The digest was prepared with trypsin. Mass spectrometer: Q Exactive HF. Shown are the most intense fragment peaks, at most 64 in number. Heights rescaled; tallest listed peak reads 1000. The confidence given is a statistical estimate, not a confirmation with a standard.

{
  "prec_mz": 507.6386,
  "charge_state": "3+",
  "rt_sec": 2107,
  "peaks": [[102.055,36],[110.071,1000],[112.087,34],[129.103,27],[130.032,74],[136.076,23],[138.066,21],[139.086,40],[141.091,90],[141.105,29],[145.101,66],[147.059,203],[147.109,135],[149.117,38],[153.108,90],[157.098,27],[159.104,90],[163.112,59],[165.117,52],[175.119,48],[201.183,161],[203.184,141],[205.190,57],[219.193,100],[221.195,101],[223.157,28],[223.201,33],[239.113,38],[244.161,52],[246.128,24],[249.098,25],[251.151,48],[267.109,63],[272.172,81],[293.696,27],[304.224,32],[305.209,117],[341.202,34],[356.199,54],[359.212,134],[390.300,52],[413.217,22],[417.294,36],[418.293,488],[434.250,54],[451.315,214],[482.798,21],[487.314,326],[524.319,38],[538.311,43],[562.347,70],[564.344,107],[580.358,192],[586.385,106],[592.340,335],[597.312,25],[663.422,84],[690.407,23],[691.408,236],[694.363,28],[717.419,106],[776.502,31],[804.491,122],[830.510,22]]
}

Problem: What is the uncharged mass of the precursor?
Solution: It comes to 1519.894 Da, via (m/z − 1.00728) × 3.

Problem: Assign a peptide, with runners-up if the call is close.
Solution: [iTRAQ8plex]-LC[Propionamide]VLHEK[iTRAQ8plex] - 90%

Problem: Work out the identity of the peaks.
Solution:
* 102.06 = Imm-E
* 110.07 = Imm-H
* 223.16 = int. LH-CO
* 239.11 = int. HE-CO
* 249.10 = int. HE-H2O
* 251.15 = int. LH
* 267.11 = int. HE
* 305.21 = intact tag
* 359.21 = y3(2+)
* 390.30 = a1
* 418.29 = b1
* 451.32 = y1
* 562.35 = y2-H2O
* 564.34 = a2
* 580.36 = y2
* 592.34 = b2
* 691.41 = b3
* 717.42 = y3
* 776.50 = a4
* 804.49 = b4

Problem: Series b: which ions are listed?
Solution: b1, b2, b3 and b4.

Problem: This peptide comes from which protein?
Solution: Albumin (ALB, P02769, Bos taurus), residues 483 to 489 (other genes whose proteins hold it: 4).